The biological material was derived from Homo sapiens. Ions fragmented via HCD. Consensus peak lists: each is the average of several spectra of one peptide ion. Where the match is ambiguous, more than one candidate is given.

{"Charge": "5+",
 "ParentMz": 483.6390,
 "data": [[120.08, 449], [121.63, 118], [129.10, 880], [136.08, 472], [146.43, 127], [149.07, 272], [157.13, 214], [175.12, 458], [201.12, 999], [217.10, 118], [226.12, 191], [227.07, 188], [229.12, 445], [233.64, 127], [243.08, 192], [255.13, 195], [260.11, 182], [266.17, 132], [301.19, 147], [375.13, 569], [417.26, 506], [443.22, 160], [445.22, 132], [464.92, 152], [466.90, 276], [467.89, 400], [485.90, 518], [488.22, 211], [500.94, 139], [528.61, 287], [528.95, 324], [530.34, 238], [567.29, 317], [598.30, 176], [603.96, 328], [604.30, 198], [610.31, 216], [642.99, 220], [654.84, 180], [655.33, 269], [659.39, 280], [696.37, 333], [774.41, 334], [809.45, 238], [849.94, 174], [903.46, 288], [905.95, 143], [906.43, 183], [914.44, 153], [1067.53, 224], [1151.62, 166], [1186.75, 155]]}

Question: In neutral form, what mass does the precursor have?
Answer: 2413.159 Da, from (m/z − 1.00728) × 5.

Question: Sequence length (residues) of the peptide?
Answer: A total of 19 residues.

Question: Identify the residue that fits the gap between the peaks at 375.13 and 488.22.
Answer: The separation is 113.09, consistent with leucine or isoleucine (L/I) at residue mass 113.08.

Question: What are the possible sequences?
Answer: MQDLVEDFKNKYEDEINKR
Estimated confidence: high, 99%

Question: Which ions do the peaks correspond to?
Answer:
375.13 b3
417.26 y3
136.08 imm(Y)
175.12 y1
120.08 imm(F)
774.41 y6
528.95 y12+++ isotope
903.46 y7
528.61 y12+++
659.39 y5
655.33 y10++ isotope
530.34 y4
642.99 y15+++
488.22 b4
604.30 prec++++
243.08 b2-NH3
260.11 b2
654.84 y10++
849.94 y13++
443.22 y7-H2O++
914.44 y14++
905.95 y14-NH3++

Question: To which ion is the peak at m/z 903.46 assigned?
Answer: The peak at m/z 903.46 is assigned to y7, which represents the last 7 residues (EDEINKR), charge 1+.

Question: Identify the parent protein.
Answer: Keratin, type II cytoskeletal 5 (KRT5, P13647), residues 247 to 265 (not unique: other genes encoding it, 1).

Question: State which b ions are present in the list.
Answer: b2, b3 and b4.

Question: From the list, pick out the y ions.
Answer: y1, y3, y4, y5, y6, y7, y10, y12, y13, y14 and y15.